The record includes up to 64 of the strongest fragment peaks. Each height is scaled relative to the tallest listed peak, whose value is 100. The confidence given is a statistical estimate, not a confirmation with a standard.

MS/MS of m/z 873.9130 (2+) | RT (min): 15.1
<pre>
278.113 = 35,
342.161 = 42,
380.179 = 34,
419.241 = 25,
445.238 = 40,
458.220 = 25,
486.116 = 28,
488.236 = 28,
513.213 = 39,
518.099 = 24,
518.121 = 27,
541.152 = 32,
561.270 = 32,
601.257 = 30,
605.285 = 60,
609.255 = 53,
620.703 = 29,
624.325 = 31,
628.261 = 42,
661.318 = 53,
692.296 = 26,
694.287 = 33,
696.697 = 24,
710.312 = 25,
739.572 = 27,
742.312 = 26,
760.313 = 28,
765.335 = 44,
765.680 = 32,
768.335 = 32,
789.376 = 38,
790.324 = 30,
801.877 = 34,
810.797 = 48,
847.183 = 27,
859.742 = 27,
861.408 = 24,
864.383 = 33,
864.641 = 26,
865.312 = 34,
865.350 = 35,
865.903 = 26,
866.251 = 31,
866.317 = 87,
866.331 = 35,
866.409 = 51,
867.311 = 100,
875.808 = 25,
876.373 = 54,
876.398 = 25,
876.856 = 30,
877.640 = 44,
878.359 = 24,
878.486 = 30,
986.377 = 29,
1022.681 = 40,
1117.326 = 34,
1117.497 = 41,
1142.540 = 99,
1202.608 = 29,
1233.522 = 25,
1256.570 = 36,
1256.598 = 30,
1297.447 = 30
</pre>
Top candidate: VDLYNPAGQQDQDRK - 90%
Modifications: none; Chemical formula: C73H115N23O27; Calculated mass: 1745.8333 Da; Precursor mass error: -12.5 ppm; Matched intensity: 11%; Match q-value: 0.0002
Identified fragments: {"605.285": "b5", "661.318": "y5", "789.376": "y6", "1142.540": "y10"}

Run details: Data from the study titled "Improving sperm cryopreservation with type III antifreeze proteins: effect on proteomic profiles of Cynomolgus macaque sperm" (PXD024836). Digested with trypsin. What were the spectra measured on? timsTOF Pro.